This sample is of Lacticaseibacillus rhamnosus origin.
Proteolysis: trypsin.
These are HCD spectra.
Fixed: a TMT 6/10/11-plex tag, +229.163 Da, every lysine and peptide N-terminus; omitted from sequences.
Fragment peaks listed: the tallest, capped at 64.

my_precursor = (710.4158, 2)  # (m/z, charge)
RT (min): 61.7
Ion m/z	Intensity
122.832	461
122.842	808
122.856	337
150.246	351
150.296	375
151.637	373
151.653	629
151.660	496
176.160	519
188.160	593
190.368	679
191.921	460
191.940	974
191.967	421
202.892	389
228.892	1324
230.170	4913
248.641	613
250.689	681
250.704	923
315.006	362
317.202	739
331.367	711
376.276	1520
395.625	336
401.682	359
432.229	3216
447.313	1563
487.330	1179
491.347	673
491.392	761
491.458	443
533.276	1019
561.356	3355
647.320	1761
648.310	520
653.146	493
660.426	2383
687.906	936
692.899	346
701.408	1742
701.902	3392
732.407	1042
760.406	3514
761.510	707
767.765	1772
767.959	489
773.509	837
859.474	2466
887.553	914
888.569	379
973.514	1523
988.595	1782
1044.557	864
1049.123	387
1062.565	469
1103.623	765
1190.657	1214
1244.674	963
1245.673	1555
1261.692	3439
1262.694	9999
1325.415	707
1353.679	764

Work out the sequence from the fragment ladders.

The neutral mass is 1418.817 Da for the 2+ precursor at m/z 710.4158.

The y-ion series, read from the C-terminus, with a start of 19.018 (water plus a proton):
y1 376.276: +357.258 = K(+229.16)
y2 447.313: +71.037 = A
y3 561.356: +114.043 = N
y4 660.426: +99.070 = V
y5 773.509: +113.083 = L/I
y6 887.553: +114.044 = N
y7 988.595: +101.042 = T
y8 1103.623: +115.028 = D
End of the y ladder to MH+: 316.20 = S with the terminal +229.16

b series, N-terminal end first, starting from the mass of a proton (1.007):
b1 317.202: +316.195 = S with the terminal +229.16
b2 432.229: +115.027 = D
b3 533.276: +101.047 = T
b4 647.320: +114.044 = N
b5 760.406: +113.086 = L/I
b6 859.474: +99.068 = V
b7 973.514: +114.040 = N
b8 1044.557: +71.043 = A
From the last b ion to the whole peptide (MH+ - H2O): 357.26 = K(+229.16)

Match = SDTNLVNAK, mass (calc.) = 1418.813 Da. The ladders do not distinguish L from I.

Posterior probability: 99%
Matched peaks:
- 230.170: intact tag
- 317.202: b1
- 376.276: y1
- 432.229: b2
- 447.313: y2
- 533.276: b3
- 561.356: y3
- 647.320: b4
- 660.426: y4
- 701.408: prec-H2O^2
- 701.902: prec-NH3^2
- 732.407: a5
- 760.406: b5
- 773.509: y5
- 859.474: b6
- 887.553: y6
- 973.514: b7
- 988.595: y7
- 1044.557: b8
- 1103.623: y8